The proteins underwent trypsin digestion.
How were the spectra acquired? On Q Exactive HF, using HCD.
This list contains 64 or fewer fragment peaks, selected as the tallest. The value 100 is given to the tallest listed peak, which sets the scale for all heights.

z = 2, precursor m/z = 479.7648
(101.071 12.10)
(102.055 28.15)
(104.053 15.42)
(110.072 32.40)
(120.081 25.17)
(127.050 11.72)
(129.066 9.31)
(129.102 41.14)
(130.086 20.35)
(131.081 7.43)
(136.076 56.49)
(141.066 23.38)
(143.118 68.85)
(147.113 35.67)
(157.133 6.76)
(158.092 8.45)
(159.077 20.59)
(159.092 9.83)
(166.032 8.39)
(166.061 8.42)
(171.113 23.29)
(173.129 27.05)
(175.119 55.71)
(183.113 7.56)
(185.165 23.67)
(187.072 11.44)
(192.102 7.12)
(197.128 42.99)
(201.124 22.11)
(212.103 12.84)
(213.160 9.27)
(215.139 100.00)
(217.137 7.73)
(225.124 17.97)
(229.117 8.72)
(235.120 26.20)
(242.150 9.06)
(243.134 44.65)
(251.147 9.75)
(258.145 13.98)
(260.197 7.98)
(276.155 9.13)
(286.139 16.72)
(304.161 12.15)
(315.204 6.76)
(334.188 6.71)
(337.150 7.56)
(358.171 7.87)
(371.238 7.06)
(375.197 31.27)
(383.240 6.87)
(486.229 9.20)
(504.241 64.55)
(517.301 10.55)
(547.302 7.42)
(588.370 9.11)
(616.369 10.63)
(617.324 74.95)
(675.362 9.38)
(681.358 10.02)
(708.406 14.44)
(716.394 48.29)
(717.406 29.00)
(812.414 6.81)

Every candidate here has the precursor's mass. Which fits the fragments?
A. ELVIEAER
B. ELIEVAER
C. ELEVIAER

A fits best. Matched b and y ions: 7 for A, 5 for B and 5 for C.

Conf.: 99%
Annotated peaks: 175.119: y1, 304.161: y2, 375.197: y3, 504.241: y4, 617.324: y5, 716.394: y6, 243.134: b2, 158.092: y1-NH3, 358.171: y3-NH3, 486.229: y4-H2O, 225.124: b2-H2O, 102.055: a1, 215.139: a2